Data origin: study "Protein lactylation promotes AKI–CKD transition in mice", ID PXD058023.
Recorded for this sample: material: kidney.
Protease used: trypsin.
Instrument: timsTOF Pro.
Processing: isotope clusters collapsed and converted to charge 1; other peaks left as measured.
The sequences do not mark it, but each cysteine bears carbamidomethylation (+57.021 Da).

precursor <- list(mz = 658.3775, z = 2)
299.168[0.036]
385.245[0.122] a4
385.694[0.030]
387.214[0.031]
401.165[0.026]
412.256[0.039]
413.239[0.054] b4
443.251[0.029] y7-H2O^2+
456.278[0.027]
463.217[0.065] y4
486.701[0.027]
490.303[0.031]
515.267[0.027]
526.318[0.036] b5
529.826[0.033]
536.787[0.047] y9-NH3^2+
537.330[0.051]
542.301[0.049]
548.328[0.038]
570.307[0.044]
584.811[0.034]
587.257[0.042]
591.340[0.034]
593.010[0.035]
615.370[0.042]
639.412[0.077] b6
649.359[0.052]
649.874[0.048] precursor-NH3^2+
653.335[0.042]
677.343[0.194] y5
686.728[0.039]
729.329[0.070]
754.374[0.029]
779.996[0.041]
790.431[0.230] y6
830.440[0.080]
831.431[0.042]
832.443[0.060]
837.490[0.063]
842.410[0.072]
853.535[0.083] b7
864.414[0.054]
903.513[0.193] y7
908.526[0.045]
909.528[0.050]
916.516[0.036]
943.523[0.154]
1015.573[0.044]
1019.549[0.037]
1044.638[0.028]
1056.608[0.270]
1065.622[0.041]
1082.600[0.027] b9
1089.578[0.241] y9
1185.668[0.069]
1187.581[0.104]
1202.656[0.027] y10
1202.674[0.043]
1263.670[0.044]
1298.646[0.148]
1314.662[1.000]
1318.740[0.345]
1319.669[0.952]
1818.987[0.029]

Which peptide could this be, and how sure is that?
LLGELLK(hib)DNSK (prob. 0.90)